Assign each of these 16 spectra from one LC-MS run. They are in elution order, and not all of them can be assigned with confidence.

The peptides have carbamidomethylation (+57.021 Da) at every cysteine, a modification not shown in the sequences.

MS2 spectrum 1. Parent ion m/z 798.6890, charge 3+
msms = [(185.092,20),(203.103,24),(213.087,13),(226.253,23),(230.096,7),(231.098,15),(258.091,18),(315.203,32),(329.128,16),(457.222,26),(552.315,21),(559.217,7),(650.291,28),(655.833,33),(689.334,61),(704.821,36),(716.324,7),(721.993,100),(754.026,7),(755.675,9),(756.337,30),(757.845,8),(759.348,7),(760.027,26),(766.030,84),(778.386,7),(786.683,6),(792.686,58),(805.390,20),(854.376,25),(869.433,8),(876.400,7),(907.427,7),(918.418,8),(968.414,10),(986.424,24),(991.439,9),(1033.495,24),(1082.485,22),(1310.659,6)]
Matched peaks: [(315.203, "y3"), (650.291, "y6"), (778.386, "y7"), (907.427, "y8"), (704.821, "y13 2+"), (854.376, "y16 2+"), (918.418, "y17 2+"), (1082.485, "y20 2+"), (721.993, "y20 3+"), (755.675, "y21 3+"), (231.098, "b2"), (559.217, "b5"), (986.424, "b9"), (552.315, "y6-H3PO4"), (1310.659, "y13-H3PO4"), (655.833, "y13-H3PO4 2+"), (805.390, "y16-H3PO4 2+"), (869.433, "y17-H3PO4 2+"), (1033.495, "y20-H3PO4 2+"), (213.087, "b2-H2O"), (968.414, "b9-H2O"), (991.439, "b19-H3PO4 2+"), (203.103, "a2"), (766.030, "prec-H3PO4 3+"), (792.686, "prec-H2O 3+"), (185.092, "int(PS)"), (230.096, "int(PC-CO)"), (258.091, "int(PC)"), (329.128, "int(PCA)"), (457.222, "int(PCAK)")]
Ranking:
#1 ETPCAKPSDPSSTEEKPAS[Phospho]PAK | strong, 90%
Modifications: phosphorylation on S19 | Precursor mass error: -0.3 ppm | Matched intensity: 80% | Bonds covered: 9 of 21

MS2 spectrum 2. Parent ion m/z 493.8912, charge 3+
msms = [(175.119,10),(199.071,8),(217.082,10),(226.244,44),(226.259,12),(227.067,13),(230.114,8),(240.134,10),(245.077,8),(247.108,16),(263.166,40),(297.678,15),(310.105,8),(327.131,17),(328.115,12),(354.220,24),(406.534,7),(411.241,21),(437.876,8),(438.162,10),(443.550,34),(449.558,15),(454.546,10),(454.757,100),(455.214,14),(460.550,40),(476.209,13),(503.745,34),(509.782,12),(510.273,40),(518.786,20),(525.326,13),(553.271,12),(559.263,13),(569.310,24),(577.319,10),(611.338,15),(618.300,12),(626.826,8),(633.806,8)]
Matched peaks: [(175.119, "y1"), (525.326, "y4"), (263.166, "y4 2+"), (503.745, "y8 2+"), (618.300, "y10 2+"), (245.077, "b2"), (297.678, "y5-H3PO4 2+"), (354.220, "y6-H3PO4 2+"), (454.757, "y8-H3PO4 2+"), (518.786, "y9-H3PO4 2+"), (559.263, "y9-NH3 2+"), (569.310, "y10-H3PO4 2+"), (626.826, "y11-H3PO4 2+"), (227.067, "b2-H2O"), (328.115, "b3-H2O"), (217.082, "a2"), (230.114, "int(TQ)")]
Ranking:
#1 EDTQSNIS[Phospho]PPRR | very strong, 99%
Modifications: phosphorylation on S8 | Precursor mass error: +0.2 ppm | Matched intensity: 49% | Bonds covered: 4 of 11

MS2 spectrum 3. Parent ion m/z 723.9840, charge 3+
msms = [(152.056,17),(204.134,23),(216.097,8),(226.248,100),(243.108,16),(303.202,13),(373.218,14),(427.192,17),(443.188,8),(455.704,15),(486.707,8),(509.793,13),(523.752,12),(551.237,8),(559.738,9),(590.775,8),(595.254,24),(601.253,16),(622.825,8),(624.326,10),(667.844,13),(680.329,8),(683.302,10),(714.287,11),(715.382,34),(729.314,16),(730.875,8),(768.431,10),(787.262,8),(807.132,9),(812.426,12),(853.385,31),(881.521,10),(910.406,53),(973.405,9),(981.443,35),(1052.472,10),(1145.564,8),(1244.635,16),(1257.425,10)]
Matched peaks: [(373.218, "y3"), (853.385, "y7"), (427.192, "y7 2+"), (910.406, "y8"), (455.704, "y8 2+"), (981.443, "y9"), (1052.472, "y10"), (590.775, "y11 2+"), (243.108, "b2"), (601.253, "b6"), (729.314, "b8"), (812.426, "y8-H3PO4"), (216.097, "int(GAS)")]
Ranking:
#1 NQTDAAGASSSQAAGPTTT[Phospho]PTR | moderate, 65%
#2 NQTDAAGASSSQAAGPTT[Phospho]TPTR | very weak, 15%
#3 NQTDAAGASSSQAAGPT[Phospho]TTPTR | very weak, 10%
Same sequence; the site is what is uncertain.
Probable second peptide in the scan: LSGGDHIHAGTVVGK, charge 2, m/z 724.39; its peaks: y2 204.134, y3 303.202, b7 680.329, y8 768.431, y9 881.521, b12 1145.564, b13 1244.635

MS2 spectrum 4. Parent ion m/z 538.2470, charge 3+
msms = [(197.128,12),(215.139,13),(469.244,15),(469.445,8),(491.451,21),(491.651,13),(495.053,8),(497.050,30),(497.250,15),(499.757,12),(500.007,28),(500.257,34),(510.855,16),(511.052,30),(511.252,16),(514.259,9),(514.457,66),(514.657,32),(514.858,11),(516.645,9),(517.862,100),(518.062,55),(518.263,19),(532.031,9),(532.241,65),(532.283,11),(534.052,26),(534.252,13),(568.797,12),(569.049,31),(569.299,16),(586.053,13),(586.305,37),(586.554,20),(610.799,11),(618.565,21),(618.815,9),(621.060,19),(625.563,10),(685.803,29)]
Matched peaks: [(685.803, "y11 2+"), (215.139, "a2"), (532.241, "prec-H2O 3+")]
Ranking:
#1 ELAEEHY[Phospho]KDLSAK | very weak, 35%
#2 ELAEEHYKDLS[Phospho]AK | very weak, 25%
Same sequence; the site is what is uncertain.

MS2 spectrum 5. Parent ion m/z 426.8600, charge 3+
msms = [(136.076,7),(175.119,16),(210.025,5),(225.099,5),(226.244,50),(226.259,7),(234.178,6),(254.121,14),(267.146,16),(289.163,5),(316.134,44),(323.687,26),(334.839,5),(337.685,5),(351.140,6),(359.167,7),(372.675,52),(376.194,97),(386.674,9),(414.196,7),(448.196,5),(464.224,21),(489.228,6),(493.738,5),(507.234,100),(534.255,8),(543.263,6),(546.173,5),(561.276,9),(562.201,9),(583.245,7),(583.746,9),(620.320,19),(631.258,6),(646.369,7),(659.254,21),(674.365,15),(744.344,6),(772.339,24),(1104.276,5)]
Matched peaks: [(175.119, "y1"), (289.163, "y2"), (376.194, "y3"), (507.234, "y4"), (254.121, "y4 2+"), (620.320, "y5"), (583.245, "y10 2+"), (562.201, "b5"), (659.254, "b6"), (772.339, "b7"), (386.674, "b7 2+"), (359.167, "y3-NH3"), (489.228, "y4-H2O"), (534.255, "y10-H3PO4 2+"), (464.224, "b5-H3PO4"), (561.276, "b6-H3PO4"), (674.365, "b7-H3PO4"), (337.685, "b7-H3PO4 2+"), (631.258, "a6"), (744.344, "a7"), (225.099, "int(SH)"), (543.263, "int(PLMSN)"), (583.746, "y10 2+ M+1")]
Ranking:
#1 ISHS[Phospho]GPLMSNR | moderate, 65%
#2 IS[Phospho]HSGPLMSNR | very weak, 35%
Same sequence; the site is what is uncertain.

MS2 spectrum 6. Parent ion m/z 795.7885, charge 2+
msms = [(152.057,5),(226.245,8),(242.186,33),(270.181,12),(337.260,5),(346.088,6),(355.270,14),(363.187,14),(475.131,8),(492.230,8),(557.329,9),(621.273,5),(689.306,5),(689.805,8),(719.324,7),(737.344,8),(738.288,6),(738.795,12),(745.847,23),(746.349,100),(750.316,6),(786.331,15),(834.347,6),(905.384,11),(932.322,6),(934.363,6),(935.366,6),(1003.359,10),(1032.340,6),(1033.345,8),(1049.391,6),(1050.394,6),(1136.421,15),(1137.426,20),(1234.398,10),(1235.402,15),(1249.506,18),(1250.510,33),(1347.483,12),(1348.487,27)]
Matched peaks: [(932.322, "y8"), (1003.359, "y9"), (346.088, "b3"), (475.131, "b4"), (719.324, "y7-H3PO4"), (834.347, "y8-H3PO4"), (905.384, "y9-H3PO4")]
Ranking:
#1 DDDELADASDSET[Phospho]K | weak, 40%
#2 DDDELADASDS[Phospho]ETK | very weak, 25%
#3 DDDELADAS[Phospho]DSETK | very weak, 20%
Same sequence; the site is what is uncertain.

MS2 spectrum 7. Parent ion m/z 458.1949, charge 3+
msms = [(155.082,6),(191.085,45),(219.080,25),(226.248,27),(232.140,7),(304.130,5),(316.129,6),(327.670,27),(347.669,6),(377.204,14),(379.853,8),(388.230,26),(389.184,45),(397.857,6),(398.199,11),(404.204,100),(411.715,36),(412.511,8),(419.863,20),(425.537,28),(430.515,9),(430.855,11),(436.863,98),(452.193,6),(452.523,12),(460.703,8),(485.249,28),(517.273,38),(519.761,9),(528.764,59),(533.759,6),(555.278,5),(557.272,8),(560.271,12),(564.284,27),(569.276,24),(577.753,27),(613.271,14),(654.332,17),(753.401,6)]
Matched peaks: [(232.140, "y2"), (388.230, "y4"), (517.273, "y5"), (654.332, "y6"), (327.670, "y6 2+"), (753.401, "y7"), (377.204, "y7 2+"), (460.703, "y8 2+"), (577.753, "y10 2+"), (613.271, "y11 2+"), (219.080, "b2"), (411.715, "y8-H3PO4 2+"), (485.249, "y9-H3PO4 2+"), (528.764, "y10-H3PO4 2+"), (564.284, "y11-H3PO4 2+"), (155.082, "b2-CH4SO"), (389.184, "b4-CH4SO"), (191.085, "a2"), (425.537, "prec-H3PO4 3+"), (436.863, "prec-CH4SO 3+"), (452.193, "prec-H2O 3+"), (452.523, "prec-NH3 3+")]
Ranking:
#1 M[Oxidation]ASFS[Phospho]VHEGVGR | very strong, 99%
Modifications: oxidation on M1 and phosphorylation on S5 | Precursor mass error: -1.0 ppm | Matched intensity: 68% | Bonds covered: 8 of 11

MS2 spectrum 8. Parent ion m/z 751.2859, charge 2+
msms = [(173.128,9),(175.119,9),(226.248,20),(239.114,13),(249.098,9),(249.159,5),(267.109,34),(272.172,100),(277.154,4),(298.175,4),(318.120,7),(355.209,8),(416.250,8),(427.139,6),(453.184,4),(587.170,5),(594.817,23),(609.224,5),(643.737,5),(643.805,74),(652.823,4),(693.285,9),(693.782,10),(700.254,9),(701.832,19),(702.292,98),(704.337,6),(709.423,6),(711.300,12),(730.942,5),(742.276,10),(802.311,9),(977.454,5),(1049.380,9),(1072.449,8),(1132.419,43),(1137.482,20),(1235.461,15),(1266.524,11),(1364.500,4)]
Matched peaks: [(175.119, "y1"), (272.172, "y2"), (453.184, "y3"), (802.311, "y6"), (1235.461, "y9"), (1364.500, "y10"), (267.109, "b2"), (427.139, "b3"), (587.170, "b4"), (700.254, "b5"), (1049.380, "b8"), (355.209, "y3-H3PO4"), (704.337, "y6-H3PO4"), (977.454, "y8-H3PO4"), (1137.482, "y9-H3PO4"), (609.224, "y9-H2O 2+"), (1266.524, "y10-H3PO4"), (249.098, "b2-H2O"), (1132.419, "b9-H3PO4"), (239.114, "a2"), (702.292, "prec-H3PO4 2+"), (742.276, "prec-H2O 2+")]
Ranking:
#1 HECCISFDT[Phospho]PR | very strong, 99%
Modifications: phosphorylation on T9 | Precursor mass error: +3.0 ppm | Matched intensity: 65% | Bonds covered: 8 of 10

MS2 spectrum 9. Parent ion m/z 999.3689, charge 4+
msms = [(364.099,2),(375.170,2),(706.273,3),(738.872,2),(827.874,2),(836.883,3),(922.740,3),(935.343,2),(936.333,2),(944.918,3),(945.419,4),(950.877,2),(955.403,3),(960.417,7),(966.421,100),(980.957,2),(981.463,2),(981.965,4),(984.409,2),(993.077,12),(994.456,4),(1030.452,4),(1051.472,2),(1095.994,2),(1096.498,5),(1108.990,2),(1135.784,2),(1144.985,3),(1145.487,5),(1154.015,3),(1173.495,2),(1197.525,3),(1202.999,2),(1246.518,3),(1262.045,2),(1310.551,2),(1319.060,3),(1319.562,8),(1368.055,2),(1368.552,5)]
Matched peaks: [(364.099, "y3"), (836.883, "b15 2+"), (944.918, "b17 2+"), (994.456, "b18 2+"), (1051.472, "b19 2+"), (1108.990, "b20 2+"), (1173.495, "b21 2+"), (827.874, "b15-H2O 2+"), (945.419, "b17 2+ M+1")]
Ranking:
#1 LEEGPKEDEESDKSVSEVNDEDDAEDGS[Phospho]EEEEDDD | weak, 60%

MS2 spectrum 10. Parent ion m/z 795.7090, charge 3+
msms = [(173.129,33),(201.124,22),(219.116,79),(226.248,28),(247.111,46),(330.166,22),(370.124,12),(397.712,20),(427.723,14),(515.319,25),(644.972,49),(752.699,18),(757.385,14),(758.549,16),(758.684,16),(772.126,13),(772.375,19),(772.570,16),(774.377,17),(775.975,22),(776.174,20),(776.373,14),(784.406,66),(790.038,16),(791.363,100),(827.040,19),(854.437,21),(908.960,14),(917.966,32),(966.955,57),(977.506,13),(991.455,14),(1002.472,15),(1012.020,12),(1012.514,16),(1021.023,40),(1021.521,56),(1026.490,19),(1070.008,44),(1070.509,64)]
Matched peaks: [(515.319, "y5"), (1026.490, "y18 2+"), (1070.008, "y19 2+"), (247.111, "b2"), (201.124, "y2-NH3"), (977.506, "y18-H3PO4 2+"), (1021.023, "y19-H3PO4 2+"), (219.116, "a2"), (774.377, "prec-CH4SO 3+"), (790.038, "prec-NH3 3+"), (1021.521, "y19-H3PO4 2+ M+1"), (1070.509, "y19 2+ M+1")]
Ranking:
#1 M[Oxidation]VSGSS[Phospho]SLREQVEQQQPLSAK | very weak, 25%
#2 M[Oxidation]VSGSSS[Phospho]LREQVEQQQPLSAK | very weak, 15%
#3 M[Oxidation]VSGS[Phospho]SSLREQVEQQQPLSAK | very weak, 15%
#4 M[Oxidation]VSGSSSLREQVEQQQPLS[Phospho]AK | very weak, 5%
Same sequence; the site is what is uncertain.

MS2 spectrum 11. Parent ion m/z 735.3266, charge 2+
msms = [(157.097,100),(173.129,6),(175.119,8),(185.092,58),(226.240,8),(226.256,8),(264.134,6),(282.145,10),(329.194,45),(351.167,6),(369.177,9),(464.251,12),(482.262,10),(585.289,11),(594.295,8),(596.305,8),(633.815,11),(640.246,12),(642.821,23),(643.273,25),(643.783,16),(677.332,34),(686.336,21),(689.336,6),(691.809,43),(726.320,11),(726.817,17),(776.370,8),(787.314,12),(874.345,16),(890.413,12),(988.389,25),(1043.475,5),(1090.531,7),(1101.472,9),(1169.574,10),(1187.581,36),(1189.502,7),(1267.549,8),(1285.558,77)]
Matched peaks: [(175.119, "y1"), (329.194, "y3"), (640.246, "y6"), (787.314, "y7"), (874.345, "y8"), (988.389, "y9"), (1101.472, "y10"), (1285.558, "y12"), (691.809, "y13 2+"), (185.092, "b2"), (282.145, "b3"), (369.177, "b4"), (482.262, "b5"), (596.305, "b6"), (689.336, "y7-H3PO4"), (776.370, "y8-H3PO4"), (890.413, "y9-H3PO4"), (1090.531, "y11-H3PO4"), (1187.581, "y12-H3PO4"), (1267.549, "y12-H2O"), (594.295, "y12-H3PO4 2+"), (642.821, "y13-H3PO4 2+"), (264.134, "b3-H2O"), (351.167, "b4-H2O"), (464.251, "b5-H2O"), (1043.475, "b11-H3PO4"), (157.097, "a2"), (686.336, "prec-H3PO4 2+"), (726.320, "prec-H2O 2+"), (726.817, "prec-NH3 2+")]
Ranking:
#1 SPPSLNSFGSS[Phospho]PGR | strong, 85%
#2 SPPSLNSFGS[Phospho]SPGR | very weak, 10%
Same sequence; the site is what is uncertain.
Modifications: phosphorylation on S11 | Precursor mass error: +2.6 ppm | Matched intensity: 82% | Bonds covered: 10 of 13

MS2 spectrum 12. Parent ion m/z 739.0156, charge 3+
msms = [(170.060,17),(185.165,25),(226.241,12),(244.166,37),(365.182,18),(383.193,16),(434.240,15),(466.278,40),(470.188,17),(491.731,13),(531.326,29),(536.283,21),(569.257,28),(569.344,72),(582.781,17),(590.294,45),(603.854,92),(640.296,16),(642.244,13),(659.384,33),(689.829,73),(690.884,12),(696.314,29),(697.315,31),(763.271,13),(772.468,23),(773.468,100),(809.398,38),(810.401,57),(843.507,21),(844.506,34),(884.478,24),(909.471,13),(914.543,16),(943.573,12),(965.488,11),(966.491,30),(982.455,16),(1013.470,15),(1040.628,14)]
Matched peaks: [(531.326, "y5"), (659.384, "y6"), (772.468, "y7"), (843.507, "y8"), (914.543, "y9")]
Ranking:
#1 VTEEGSQASSSS[Phospho]AAAIQGLSVR | very weak, 15%
#2 VTEEGSQASSS[Phospho]SAAAIQGLSVR | very weak, 10%
#3 VTEEGSQASS[Phospho]SSAAAIQGLSVR | very weak, 10%
#4 VTEEGSQAS[Phospho]SSSAAAIQGLSVR | very weak, 10%
Same sequence; the site is what is uncertain.

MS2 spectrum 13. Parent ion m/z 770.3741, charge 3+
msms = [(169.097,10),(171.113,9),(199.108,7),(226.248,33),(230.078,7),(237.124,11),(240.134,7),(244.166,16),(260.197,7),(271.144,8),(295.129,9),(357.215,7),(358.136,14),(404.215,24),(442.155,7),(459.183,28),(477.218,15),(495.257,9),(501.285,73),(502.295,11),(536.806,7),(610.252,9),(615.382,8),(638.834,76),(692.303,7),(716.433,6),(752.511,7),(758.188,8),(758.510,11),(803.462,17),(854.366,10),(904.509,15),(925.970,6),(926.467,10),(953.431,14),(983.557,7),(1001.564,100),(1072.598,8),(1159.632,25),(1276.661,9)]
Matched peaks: [(260.197, "y2"), (502.295, "y4"), (615.382, "y5"), (716.433, "y6"), (803.462, "y7"), (904.509, "y8"), (1001.564, "y9"), (501.285, "y9 2+"), (1072.598, "y10"), (536.806, "y10 2+"), (1159.632, "y11"), (925.970, "y17 2+"), (230.078, "b2"), (358.136, "b3"), (459.183, "b4"), (357.215, "y3-NH3"), (983.557, "y9-H2O"), (442.155, "b4-NH3"), (854.366, "b8-H3PO4"), (953.431, "b9-H3PO4"), (169.097, "int(AP)"), (171.113, "int(TP-CO)"), (199.108, "int(TP)"), (692.303, "int(PTQS[Phospho]VV)"), (926.467, "y17 2+ M+1")]
Ranking:
#1 DNQTPTQS[Phospho]VVSAPTSTLQNLK | weak, 60%
#2 DNQTPT[Phospho]QSVVSAPTSTLQNLK | very weak, 35%
Same sequence; the site is what is uncertain.

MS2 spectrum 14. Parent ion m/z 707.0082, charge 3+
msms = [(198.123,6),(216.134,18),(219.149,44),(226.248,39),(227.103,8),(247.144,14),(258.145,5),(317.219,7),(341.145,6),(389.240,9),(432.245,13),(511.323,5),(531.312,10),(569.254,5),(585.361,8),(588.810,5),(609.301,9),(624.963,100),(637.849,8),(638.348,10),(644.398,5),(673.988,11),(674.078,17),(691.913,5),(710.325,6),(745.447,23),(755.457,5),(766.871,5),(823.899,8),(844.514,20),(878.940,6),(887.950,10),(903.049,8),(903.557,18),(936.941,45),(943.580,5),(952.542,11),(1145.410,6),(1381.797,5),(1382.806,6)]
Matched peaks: [(389.240, "y3"), (585.361, "y5"), (609.301, "y10 2+"), (710.325, "y12 2+"), (766.871, "y13 2+"), (823.899, "y14 2+"), (936.941, "y16 2+"), (624.963, "y16 3+"), (673.988, "y17 3+"), (247.144, "b2"), (258.145, "y2-H2O"), (887.950, "y16-H3PO4 2+"), (219.149, "a2"), (341.145, "int(PEN)"), (569.254, "int(PENLD)")]
Ranking:
#1 VFPENLDSLQHSS[Phospho]PVLEK | moderate, 70%
#2 VFPENLDSLQHS[Phospho]SPVLEK | very weak, 15%
Same sequence; the site is what is uncertain.

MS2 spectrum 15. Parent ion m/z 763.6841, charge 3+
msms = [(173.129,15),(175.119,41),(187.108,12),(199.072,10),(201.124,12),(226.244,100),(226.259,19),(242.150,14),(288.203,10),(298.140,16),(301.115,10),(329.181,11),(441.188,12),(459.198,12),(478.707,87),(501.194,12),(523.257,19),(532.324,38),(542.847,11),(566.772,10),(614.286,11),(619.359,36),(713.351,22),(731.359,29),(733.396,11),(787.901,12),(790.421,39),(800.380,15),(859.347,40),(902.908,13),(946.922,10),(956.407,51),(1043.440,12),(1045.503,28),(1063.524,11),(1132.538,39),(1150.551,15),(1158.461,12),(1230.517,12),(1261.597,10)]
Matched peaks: [(175.119, "y1"), (288.203, "y2"), (532.324, "y4"), (619.359, "y5"), (733.396, "y6"), (790.421, "y7"), (1230.517, "y11"), (187.108, "b2"), (731.359, "b8"), (1045.503, "y10-H3PO4"), (523.257, "y10-H3PO4 2+"), (1132.538, "y11-H3PO4"), (566.772, "y11-H3PO4 2+"), (298.140, "b3-H2O"), (713.351, "b8-H2O"), (800.380, "b9-H2O"), (173.129, "int(LS-CO)"), (201.124, "int(LS)"), (242.150, "int(LQ)"), (329.181, "int(SLQ)")]
Ranking:
#1 VSESSGALSLQSGS[Phospho]EGNSPFIR | strong, 85%
Modifications: phosphorylation on S14 | Precursor mass error: -0.7 ppm | Matched intensity: 48% | Bonds covered: 9 of 21
Probable second peptide in the scan: ENGWPTSTIFDSPPQNDDDR, charge 3, m/z 764.34; its peaks: b3 301.115, y8 956.407, y9 1043.440, y10 1158.461

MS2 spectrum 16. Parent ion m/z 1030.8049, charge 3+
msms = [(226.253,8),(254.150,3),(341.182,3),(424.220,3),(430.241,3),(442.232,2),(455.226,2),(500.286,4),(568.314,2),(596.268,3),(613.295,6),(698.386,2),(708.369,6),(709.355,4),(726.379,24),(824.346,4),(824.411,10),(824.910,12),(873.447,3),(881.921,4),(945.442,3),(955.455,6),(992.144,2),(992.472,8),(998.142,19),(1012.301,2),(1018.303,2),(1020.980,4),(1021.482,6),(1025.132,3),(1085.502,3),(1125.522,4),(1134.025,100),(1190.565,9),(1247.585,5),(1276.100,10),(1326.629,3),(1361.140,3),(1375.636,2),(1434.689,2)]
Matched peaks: [(430.241, "y4"), (873.447, "y9"), (1434.689, "y14"), (824.411, "y16 2+"), (881.921, "y17 2+"), (955.455, "y18 2+"), (1020.980, "y19 2+"), (1085.502, "y20 2+"), (1134.025, "y21 2+"), (1190.565, "y22 2+"), (1247.585, "y23 2+"), (1276.100, "y24 2+"), (1326.629, "y25 2+"), (824.346, "b8"), (1125.522, "y21-NH3 2+"), (254.150, "b3-H2O"), (341.182, "b4-H3PO4"), (442.232, "b5-H3PO4"), (613.295, "b7-H3PO4"), (726.379, "b8-H3PO4"), (945.442, "b18-H3PO4 2+"), (1361.140, "b27-H3PO4 2+"), (998.142, "prec-H3PO4 3+"), (1025.132, "prec-NH3 3+"), (824.910, "y16 2+ M+1"), (1021.482, "y19 2+ M+1")]
Ranking:
#1 ASLS[Phospho]TGNIPEMFDGRPSFTEGSGLEASPR | moderate, 75%
#2 AS[Phospho]LSTGNIPEMFDGRPSFTEGSGLEASPR | very weak, 20%
Same sequence; the site is what is uncertain.

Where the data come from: Material from Arabidopsis thaliana was analysed. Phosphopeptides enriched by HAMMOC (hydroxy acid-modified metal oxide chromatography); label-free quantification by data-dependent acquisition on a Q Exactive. Recorded for this sample: strain: Col-0; genotype: wild type; material: shoot; treatment: abscisic acid (ABA); dose: 50 µM; time: 90 min; extract: phosphopeptide enrichment (HAMMOC). For digestion, trypsin was used. Mass spectrometer Q Exactive, fragmentation HCD.